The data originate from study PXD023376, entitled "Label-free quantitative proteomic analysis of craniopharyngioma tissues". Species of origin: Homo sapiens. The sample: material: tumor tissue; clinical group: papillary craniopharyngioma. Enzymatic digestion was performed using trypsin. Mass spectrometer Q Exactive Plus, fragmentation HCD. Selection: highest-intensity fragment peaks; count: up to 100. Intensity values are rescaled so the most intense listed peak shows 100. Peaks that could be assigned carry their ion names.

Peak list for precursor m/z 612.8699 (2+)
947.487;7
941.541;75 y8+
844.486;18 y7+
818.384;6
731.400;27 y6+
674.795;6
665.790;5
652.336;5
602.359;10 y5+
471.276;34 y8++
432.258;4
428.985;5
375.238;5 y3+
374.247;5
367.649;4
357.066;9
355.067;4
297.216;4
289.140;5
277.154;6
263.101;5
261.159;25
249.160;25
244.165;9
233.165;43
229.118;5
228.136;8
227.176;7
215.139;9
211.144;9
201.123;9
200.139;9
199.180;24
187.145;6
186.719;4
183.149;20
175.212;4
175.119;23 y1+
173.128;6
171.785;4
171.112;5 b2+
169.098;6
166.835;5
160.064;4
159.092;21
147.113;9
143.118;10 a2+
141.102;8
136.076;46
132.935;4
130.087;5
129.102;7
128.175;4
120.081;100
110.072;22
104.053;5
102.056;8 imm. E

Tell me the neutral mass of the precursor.
1223.725 Da, calculated as (m/z − 1.00728) × 2.

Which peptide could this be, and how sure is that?
GIIPLENLSIR, firm

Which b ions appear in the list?
b2.

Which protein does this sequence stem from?
Cytohesin-1 (CYTH1, Q15438), residues 303 to 313; the same sequence is also encoded elsewhere (other genes: 2).

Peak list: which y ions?
y1, y3, y5, y6, y7 and y8.